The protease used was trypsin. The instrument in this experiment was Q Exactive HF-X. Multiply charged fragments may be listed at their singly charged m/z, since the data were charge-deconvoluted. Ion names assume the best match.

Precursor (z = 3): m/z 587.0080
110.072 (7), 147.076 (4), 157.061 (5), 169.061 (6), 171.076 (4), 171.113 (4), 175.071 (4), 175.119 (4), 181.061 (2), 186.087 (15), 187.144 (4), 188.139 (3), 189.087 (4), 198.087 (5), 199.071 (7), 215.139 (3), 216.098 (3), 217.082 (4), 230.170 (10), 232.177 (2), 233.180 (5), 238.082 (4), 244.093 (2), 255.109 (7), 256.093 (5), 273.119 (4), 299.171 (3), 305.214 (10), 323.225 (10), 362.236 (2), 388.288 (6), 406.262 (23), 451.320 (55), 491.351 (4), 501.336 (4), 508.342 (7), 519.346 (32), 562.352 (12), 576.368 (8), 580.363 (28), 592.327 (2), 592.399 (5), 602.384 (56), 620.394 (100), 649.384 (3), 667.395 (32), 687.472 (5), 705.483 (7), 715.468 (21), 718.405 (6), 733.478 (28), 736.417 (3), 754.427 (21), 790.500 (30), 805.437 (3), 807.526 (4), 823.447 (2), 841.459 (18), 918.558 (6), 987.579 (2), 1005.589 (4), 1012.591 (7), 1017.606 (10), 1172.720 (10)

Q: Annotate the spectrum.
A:
m/z 147.08: int SS-CO
m/z 157.06: int SS-H2O
m/z 171.11: int IG
m/z 175.07: int SS
m/z 186.09: int GQ
m/z 187.14: int IT-CO
m/z 189.09: int SE-CO
m/z 198.09: int QS-H2O
m/z 199.07: int SE-H2O
m/z 215.14: int IT
m/z 216.10: int QS
m/z 217.08: int SE
m/z 255.11: int GQS-H2O
m/z 273.12: int GQS
m/z 299.17: int IGQ
m/z 305.21: cleaved tag
m/z 406.26: b1
m/z 451.32: y1
m/z 491.35: a2
m/z 501.34: b2-H2O
m/z 519.35: b2
m/z 562.35: y2-H2O
m/z 580.36: y2
m/z 592.40: a3
m/z 602.38: b3-H2O
m/z 620.39: b3
m/z 649.38: y3-H2O
m/z 667.40: y3
m/z 705.48: a4
m/z 715.47: b4-H2O
m/z 733.48: b4
m/z 736.42: y4-H2O
m/z 754.43: y4
m/z 790.50: b5
m/z 823.45: y5-H2O
m/z 841.46: y5
m/z 918.56: b6
m/z 987.58: b7-H2O
m/z 1005.59: b7

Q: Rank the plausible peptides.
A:
1) [+304.2071]-TITIGQSSSEK[+304.2071] | 0.99

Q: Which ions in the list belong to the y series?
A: y1, y2, y3, y4 and y5.

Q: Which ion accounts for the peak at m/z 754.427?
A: Ion y4 is the peak at m/z 754.427: the last 4 residues (SSEK), charge 1+.

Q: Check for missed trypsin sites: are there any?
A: Count: 0.